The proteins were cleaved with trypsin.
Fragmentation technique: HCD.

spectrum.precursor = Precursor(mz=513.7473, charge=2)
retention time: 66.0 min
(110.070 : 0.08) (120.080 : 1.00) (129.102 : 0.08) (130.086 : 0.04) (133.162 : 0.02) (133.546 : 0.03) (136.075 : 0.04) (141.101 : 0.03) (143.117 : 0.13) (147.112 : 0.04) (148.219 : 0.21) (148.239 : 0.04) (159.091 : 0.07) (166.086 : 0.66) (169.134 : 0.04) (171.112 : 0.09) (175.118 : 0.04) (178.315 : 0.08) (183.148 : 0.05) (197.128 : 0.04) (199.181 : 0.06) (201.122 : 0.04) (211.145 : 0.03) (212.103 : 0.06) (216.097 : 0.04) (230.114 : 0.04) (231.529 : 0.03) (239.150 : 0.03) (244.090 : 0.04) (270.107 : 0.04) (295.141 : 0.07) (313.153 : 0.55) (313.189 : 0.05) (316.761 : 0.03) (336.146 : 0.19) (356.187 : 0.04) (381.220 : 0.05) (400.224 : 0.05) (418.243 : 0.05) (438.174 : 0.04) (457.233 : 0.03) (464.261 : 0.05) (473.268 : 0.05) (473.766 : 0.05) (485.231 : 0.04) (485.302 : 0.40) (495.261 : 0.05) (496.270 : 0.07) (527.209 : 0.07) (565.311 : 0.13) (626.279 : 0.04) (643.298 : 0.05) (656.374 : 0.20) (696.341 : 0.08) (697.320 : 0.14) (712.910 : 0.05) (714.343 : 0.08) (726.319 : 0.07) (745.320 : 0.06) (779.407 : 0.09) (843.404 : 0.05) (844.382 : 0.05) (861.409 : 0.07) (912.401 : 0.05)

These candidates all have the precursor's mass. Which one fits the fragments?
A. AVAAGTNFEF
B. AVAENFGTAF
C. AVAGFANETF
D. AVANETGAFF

D fits best.

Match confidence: 0.99
What each peak is:
166.086,y1 +F
313.153,y2 +F
171.112,b2 +AV
356.187,b4 +AN
485.231,b5 +E
643.298,b7 +TG
714.343,b8 +A
861.409,b9 +F
295.141,y2-18
626.279,b7-17
696.341,b8-18
697.320,b8-17
843.404,b9-18
844.382,b9-17
143.117,a2
212.103,int TGA-18
216.097,int NE-28
230.114,int TGA
244.090,int NE
120.080,immonium F